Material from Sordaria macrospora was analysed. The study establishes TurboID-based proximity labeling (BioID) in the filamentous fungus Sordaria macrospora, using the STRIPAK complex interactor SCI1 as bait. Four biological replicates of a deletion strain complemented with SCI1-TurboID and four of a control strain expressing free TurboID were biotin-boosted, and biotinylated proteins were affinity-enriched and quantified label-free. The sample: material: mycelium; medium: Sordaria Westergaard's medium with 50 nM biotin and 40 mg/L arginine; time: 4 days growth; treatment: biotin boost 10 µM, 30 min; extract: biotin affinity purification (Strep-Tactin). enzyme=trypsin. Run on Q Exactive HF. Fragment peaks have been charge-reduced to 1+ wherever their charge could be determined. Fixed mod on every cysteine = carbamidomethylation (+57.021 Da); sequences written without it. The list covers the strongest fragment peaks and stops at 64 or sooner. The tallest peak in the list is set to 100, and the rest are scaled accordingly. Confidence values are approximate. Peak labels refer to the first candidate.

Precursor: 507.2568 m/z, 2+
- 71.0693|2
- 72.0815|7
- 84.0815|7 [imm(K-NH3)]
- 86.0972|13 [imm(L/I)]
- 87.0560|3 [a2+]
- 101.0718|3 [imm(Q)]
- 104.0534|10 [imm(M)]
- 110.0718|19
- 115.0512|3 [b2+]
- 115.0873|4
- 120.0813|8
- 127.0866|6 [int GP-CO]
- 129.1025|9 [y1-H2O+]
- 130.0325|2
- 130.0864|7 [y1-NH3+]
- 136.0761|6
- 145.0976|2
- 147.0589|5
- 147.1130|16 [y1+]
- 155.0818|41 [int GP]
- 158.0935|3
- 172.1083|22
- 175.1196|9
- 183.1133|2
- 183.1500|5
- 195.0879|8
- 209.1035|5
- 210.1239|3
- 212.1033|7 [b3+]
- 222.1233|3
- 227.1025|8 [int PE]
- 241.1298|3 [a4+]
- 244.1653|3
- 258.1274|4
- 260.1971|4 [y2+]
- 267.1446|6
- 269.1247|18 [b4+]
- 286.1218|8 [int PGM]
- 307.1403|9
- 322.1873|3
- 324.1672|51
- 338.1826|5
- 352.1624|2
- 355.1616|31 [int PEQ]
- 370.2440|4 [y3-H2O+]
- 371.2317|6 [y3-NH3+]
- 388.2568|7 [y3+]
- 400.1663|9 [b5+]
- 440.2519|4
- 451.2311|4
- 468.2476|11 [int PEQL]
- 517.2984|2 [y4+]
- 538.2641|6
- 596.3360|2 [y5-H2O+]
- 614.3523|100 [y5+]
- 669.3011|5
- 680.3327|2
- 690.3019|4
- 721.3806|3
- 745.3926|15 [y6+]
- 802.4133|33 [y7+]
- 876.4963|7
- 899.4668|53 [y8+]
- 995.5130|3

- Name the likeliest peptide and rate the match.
  1. GGPGMPEQLK 99%